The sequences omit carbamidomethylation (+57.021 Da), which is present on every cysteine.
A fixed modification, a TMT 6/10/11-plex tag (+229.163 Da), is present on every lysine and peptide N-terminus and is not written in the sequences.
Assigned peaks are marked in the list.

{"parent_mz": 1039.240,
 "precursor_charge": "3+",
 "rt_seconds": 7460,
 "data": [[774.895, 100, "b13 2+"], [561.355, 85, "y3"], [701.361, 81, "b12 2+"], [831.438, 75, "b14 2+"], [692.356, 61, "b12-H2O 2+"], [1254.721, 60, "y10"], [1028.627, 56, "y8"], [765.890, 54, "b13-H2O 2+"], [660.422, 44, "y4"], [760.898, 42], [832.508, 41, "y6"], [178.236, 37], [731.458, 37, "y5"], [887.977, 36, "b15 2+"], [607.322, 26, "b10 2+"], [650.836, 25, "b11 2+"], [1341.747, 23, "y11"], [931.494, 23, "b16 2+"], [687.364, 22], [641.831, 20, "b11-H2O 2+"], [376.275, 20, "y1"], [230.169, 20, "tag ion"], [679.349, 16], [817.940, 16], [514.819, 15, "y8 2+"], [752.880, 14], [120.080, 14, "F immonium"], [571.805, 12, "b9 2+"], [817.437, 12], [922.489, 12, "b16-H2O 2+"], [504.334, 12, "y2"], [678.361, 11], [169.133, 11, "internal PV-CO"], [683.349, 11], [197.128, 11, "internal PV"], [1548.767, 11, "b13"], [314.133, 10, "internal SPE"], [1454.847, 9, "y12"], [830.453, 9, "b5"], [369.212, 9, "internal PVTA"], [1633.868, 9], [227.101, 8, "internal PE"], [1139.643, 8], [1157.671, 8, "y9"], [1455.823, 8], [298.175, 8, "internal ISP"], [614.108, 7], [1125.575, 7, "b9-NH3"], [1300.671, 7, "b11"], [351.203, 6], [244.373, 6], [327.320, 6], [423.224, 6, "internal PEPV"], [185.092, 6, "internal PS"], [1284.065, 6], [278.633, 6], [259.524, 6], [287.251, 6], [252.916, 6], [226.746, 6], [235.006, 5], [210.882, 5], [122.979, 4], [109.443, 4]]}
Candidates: {"SLRDEGPSAASTFIISPEPVTAVGQK": "confident"}
Explained intensity: 79%; Bond coverage: 17 of 25; Source protein: Microtubule-associated protein (MAP4, A0ABI8AQJ9); Organism: Felis catus; Neutral mass: 3114.698 Da; Stretches of unproven order: S1-E5, G6-A9, P19-V20

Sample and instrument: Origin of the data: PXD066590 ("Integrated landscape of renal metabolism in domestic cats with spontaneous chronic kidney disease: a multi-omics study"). The biological material was derived from Felis catus. The sample: material: kidney cortex. Proteins were digested with trypsin. Instrument | Orbitrap Fusion Lumos.